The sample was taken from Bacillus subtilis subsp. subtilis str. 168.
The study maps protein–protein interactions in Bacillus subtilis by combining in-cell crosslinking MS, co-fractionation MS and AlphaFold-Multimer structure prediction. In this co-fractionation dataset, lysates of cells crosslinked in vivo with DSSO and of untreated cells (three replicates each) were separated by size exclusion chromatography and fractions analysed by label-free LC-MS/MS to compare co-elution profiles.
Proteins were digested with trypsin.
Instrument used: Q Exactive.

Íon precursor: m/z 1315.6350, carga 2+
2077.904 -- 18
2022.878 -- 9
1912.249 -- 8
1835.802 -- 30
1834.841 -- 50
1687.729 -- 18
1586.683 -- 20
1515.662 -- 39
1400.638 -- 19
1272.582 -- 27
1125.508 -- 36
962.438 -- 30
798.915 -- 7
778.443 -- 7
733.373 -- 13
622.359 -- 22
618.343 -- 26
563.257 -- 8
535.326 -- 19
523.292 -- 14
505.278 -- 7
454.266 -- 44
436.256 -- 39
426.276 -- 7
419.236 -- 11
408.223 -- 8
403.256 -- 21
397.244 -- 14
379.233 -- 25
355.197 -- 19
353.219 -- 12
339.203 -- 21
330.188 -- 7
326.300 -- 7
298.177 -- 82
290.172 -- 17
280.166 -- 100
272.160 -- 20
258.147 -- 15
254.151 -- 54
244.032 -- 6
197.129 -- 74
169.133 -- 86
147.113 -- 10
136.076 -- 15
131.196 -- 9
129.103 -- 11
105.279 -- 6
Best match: GVPVTVGSVFTADQFYNDDSQIE(+14.02)K
Estimated confidence: 0.90
Formula: C117H176N28O41
Calculated monoisotopic mass: 2629.2548 Da
Error: +0.3 ppm
Intensity explained: 79%
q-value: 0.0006
Measured neutral mass: 2629.255 Da
Annotation: 129.10 a2; 136.08 Imm-Y; 147.11 y1; 169.13 int(VP-CO); 197.13 int(VP); 254.15 b3; 258.15 int(TVG); 272.16 y2-H2O; 280.17 int(PVT-H2O); 290.17 y2; 298.18 int(PVT); 353.22 b4; 397.24 int(VPVT); 403.26 y3; 436.26 b5-H2O; 454.27 b5; 535.33 b6-H2O; 618.34 y5; 733.37 y6; 778.44 b9-H2O; 962.44 y8; 1125.51 y9; 1272.58 y10; 1400.64 y11; 1515.66 y12; 1586.68 y13; 1687.73 y14; 1834.84 y15